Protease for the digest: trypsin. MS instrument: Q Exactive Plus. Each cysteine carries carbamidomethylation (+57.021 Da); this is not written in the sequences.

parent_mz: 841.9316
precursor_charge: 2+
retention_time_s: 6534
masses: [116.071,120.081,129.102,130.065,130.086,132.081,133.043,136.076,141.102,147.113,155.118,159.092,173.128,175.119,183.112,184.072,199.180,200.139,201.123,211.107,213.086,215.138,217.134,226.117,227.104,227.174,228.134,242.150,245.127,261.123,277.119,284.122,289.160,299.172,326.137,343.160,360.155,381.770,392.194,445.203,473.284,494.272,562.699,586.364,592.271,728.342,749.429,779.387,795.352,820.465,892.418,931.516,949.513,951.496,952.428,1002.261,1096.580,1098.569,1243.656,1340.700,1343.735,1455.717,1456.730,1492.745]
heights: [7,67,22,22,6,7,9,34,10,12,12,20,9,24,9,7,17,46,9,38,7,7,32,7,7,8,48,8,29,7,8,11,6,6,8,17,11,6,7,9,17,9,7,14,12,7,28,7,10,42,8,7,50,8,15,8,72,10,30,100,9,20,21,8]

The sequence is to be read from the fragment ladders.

For the precursor at m/z 841.9316 in charge state 2+, the neutral mass is 1681.849 Da.

y ladder, read from the C-terminal end, beginning with water plus a proton (19.018):
y1 175.119: +156.101 = R
y 473.284: +298.165 = a gap, not read here
y 586.364: +113.080 = L/I
y 749.429: +163.065 = Y
y 820.465: +71.036 = A
y 949.513: +129.048 = E
y 1096.580: +147.067 = F
y 1243.656: +147.076 = F
y 1340.700: +97.044 = P
y 1455.717: +115.017 = D
Delta mass, final y ion to intact peptide (MH+): 227.14 = perhaps A + R, or L/I + N, or Q + V (order unknown)

b ladder (N-terminus first), start = proton (1.007):
b2 228.134: +227.127 = perhaps A + R, or L/I + N, or Q + V (order unknown)
b3 343.160: +115.026 = D

From these steps alone: (227.127 Da)DPFFEAYL(298.165 Da)R. L is written for L/I.

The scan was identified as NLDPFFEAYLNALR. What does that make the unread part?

The gap of 227.127 is NL, calculated 227.127.
The gap of 298.165 is NAL, calculated 298.164.
The whole peptide comes to 1681.846 Da, against 1681.849 measured.

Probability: 99%
Identified fragments:
- Imm-F, 120.081
- Imm-Y, 136.076
- y1, 175.119
- a2, 200.139
- b2-NH3, 211.107
- DP internal, 213.086
- PF-CO internal, 217.134
- b2, 228.134
- PF internal, 245.127
- FE internal, 277.119
- LNA internal, 299.172
- b3-NH3, 326.137
- b3, 343.160
- DPF internal, 360.155
- PFF internal, 392.194
- y4, 473.284
- y5, 586.364
- y6, 749.429
- y7, 820.465
- y8, 949.513
- y9, 1096.580
- y10, 1243.656
- y11, 1340.700
- y12, 1455.717
- y12 iso1, 1456.730